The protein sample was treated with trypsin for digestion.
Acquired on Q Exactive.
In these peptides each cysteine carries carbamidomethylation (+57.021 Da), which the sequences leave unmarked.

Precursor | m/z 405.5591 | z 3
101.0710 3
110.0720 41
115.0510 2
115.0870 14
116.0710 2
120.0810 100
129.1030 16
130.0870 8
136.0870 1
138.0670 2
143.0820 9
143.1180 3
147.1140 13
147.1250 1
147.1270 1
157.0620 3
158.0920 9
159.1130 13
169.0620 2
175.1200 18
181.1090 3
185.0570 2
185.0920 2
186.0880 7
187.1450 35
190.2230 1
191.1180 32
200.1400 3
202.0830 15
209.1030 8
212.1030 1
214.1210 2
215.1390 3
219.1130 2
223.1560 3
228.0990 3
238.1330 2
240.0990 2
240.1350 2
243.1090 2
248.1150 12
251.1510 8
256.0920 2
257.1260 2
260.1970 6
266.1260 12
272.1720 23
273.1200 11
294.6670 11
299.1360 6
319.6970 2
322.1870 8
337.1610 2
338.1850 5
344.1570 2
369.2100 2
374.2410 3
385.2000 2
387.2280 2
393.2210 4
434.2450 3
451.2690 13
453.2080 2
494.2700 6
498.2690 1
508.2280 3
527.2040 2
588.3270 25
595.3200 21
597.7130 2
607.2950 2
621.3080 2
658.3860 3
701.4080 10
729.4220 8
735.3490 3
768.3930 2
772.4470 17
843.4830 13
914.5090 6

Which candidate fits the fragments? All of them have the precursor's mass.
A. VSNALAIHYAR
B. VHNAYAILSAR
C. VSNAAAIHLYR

Best fit: C
The b and y ions that match come to 3 for A, 2 for B and 9 for C.

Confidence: very high, 99%
Matched peaks: immonium H 110.07, y1-NH3 158.09, a2 159.11, y1 175.12, int(AAA) 214.12, int(NAA) 257.13, int(SNA) 273.12, y4(2+) 294.67, int(AIH) 322.19, y2 338.19, int(SNAA) 344.16, y3-NH3 434.25, y3 451.27, y4 588.33, y5 701.41, y6 772.45, y7 843.48, y8 914.51